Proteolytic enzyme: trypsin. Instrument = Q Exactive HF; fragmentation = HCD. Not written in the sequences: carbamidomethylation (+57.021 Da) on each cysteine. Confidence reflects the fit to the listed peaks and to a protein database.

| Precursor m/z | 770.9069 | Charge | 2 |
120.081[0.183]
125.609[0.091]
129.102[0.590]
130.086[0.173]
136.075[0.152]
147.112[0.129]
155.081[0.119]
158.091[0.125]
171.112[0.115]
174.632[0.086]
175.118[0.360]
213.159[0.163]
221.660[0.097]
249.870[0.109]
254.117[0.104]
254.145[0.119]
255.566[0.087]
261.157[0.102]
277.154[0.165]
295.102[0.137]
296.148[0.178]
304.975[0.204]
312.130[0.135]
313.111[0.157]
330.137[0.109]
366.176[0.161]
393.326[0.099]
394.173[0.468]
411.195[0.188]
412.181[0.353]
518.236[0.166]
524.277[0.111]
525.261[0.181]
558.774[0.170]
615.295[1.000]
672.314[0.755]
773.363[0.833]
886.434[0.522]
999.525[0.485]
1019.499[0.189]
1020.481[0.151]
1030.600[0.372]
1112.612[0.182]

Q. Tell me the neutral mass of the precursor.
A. 1539.799 Da, i.e. (m/z − 1.00728) × 2.

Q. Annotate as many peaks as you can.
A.
- y1-H2O, 129.10
- y1-NH3, 130.09
- y1, 147.11
- int GP, 155.08
- a2, 158.09
- int VL, 213.16
- b4-H2O, 312.13
- b4-NH3, 313.11
- b4, 330.14
- b5-H2O, 411.20
- b5-NH3, 412.18
- y5, 518.24
- b6-H2O, 524.28
- b6-NH3, 525.26
- y6, 615.30
- y7, 672.31
- y8, 773.36
- y9, 886.43
- y10, 999.53
- y11, 1112.61

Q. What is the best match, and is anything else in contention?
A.
- QGGSVLLITGPPGCGK, confident

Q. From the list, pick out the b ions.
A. b4.

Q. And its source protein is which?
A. Cell cycle checkpoint protein RAD17 (Rad17, Q6NXW6), residues 127 to 142.

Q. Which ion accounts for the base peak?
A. m/z 615.295: y6, the last 6 residues (PPGCGK), charge 1+.

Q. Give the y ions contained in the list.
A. y1, y5, y6, y7, y8, y9, y10 and y11.